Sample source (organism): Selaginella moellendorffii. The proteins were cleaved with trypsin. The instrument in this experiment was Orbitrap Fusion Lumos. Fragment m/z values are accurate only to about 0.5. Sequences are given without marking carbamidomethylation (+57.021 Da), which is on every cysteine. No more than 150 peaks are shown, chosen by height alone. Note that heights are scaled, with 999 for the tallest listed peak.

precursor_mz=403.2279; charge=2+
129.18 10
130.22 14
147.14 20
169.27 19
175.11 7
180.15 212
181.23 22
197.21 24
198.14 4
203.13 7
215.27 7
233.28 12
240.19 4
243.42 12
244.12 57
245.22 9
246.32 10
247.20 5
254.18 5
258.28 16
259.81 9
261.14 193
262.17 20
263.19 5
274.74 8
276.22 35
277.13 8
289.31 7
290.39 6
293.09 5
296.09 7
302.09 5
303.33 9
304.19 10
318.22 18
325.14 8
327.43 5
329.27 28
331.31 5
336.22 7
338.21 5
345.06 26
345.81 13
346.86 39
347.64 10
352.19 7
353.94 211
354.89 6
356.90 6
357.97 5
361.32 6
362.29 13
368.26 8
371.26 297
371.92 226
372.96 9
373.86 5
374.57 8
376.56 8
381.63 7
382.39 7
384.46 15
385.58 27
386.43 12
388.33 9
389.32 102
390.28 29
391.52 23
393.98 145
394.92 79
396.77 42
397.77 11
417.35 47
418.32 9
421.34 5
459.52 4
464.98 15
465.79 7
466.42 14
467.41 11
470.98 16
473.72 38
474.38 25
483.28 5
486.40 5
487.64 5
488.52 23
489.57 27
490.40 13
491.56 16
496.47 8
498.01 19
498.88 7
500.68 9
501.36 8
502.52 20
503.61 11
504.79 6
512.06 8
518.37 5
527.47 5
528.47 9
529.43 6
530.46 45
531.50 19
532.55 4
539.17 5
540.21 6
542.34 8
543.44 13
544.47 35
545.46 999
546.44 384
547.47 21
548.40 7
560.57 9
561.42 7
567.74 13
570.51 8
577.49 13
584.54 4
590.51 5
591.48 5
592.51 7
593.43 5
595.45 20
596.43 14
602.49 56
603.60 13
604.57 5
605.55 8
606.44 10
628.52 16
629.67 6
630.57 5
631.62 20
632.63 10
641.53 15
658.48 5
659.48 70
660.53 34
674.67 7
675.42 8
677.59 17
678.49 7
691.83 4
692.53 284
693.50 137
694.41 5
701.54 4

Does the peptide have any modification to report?
Yes, namely oxidation on M2.

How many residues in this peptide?
Its length is 7 residues.

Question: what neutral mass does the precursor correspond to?
Result 804.441 Da; calc: (m/z − 1.00728) × 2.

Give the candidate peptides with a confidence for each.
LM(+15.99)GVLEK
Estimated confidence: 99%

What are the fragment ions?
y5 545.46, y5 isotope 546.44, y3-H2O 371.26, y6 692.53, b2 261.14, y6 isotope 693.50, y3 389.32, b6 659.48, b4 417.35, b5 530.46, y6++ 346.86, y2 276.22, b6 isotope 660.53, y3 isotope 390.28, y4 488.52, b5 isotope 531.50, b4 isotope 418.32

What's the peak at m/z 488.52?
It is y4 at m/z 488.52: the last 4 residues (VLEK), charge 1+.